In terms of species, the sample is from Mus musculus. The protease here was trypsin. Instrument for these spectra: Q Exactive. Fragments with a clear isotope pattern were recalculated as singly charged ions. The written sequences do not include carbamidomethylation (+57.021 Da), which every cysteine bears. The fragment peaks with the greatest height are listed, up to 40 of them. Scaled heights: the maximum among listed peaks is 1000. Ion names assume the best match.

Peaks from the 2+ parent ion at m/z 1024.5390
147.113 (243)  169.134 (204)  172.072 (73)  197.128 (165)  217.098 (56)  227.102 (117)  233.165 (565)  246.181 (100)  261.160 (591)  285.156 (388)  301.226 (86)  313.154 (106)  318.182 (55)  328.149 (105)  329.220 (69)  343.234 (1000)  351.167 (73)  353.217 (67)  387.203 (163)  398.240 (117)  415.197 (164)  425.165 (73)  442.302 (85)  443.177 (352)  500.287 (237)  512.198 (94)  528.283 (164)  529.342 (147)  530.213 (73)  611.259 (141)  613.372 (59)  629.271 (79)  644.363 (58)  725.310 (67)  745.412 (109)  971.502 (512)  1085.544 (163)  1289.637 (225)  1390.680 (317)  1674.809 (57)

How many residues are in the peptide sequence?
19 residues.

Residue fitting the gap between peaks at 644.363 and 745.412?
Between the peaks lies a gap of 101.049, matching threonine (T), for which the residue mass is 101.048.

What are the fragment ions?
y1 (147.113) | internal-VP-CO (169.134) | internal-GN (172.072) | internal-VP (197.128) | internal-PE (227.102) | a2 (233.165) | y2 (246.181) | b2 (261.160) | internal-LGN (285.156) | internal-PET (328.149) | y3 (343.234) | internal-LLGN (398.240) | y4 (442.302) | internal-PETD (443.177) | b5-NH3 (528.283) | internal-PETDS (530.213) | y6 (644.363) | y7 (745.412) | y9 (971.502) | y10 (1085.544) | y12 (1289.637) | y13 (1390.680)

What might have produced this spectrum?
FLLGNLTGFNPETDSVPVK, probability 99%

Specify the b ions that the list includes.
b2.

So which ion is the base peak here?
For m/z 343.234, the assignment is y3: the last 3 residues (PVK), charge 1+.

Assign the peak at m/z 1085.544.
Peak at m/z 1085.544, assigned y10: the last 10 residues (NPETDSVPVK), charge 1+.